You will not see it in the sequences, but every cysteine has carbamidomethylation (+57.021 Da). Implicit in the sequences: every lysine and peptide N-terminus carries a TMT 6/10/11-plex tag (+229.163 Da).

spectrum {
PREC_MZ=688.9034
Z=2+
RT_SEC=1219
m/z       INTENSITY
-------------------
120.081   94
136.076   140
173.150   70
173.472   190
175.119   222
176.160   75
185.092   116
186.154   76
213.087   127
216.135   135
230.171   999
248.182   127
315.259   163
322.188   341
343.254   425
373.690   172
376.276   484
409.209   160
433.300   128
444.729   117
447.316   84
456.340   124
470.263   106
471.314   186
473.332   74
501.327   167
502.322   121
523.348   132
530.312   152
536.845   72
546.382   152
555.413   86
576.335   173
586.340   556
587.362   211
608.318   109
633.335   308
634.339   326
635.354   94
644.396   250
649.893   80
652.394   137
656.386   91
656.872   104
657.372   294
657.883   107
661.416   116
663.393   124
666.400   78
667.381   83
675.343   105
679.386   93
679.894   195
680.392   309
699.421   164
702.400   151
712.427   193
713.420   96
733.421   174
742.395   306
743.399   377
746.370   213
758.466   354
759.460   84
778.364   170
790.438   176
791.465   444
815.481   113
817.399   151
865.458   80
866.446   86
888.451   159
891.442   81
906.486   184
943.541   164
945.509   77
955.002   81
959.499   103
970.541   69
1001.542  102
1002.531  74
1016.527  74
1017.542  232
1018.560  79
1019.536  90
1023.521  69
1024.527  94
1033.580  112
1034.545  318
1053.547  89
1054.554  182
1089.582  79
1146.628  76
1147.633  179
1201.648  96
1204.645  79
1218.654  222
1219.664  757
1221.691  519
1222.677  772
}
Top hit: LQDFGPNK, 0.99
Formula: C57[13C]8H103N13[15N]2O17 | Precursor mass error: +4.1 ppm | Matched intensity: 29% | Cleavages seen: 6 of 7 | From protein: Sodium/potassium exporting P-type ATPase 1 (CHLRE_09g410050v5, A0A2K3DFK1) | Protein positions: 98-105 | Precursor neutral mass: 1375.792 Da
Ions assigned:
mz,ion
120.081,imm. F
230.171,intact tag
315.259,a1
343.254,b1
376.276,y1
471.314,b2
586.340,b3
587.362,y3
644.396,y4
679.894,prec-H2O²⁺
680.392,prec-NH3²⁺
733.421,b4
790.438,b5
791.465,y5
906.486,y6
1001.542,b7
1016.527,y7-H2O
1034.545,y7

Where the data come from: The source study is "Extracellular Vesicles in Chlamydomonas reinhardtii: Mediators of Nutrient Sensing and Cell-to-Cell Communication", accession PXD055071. Source species: Chlamydomonas reinhardtii. Experimental condition: material: extracellular vesicles from culture medium. The digest was prepared with trypsin. Instrument used: Orbitrap Fusion. Fragmentation used: HCD.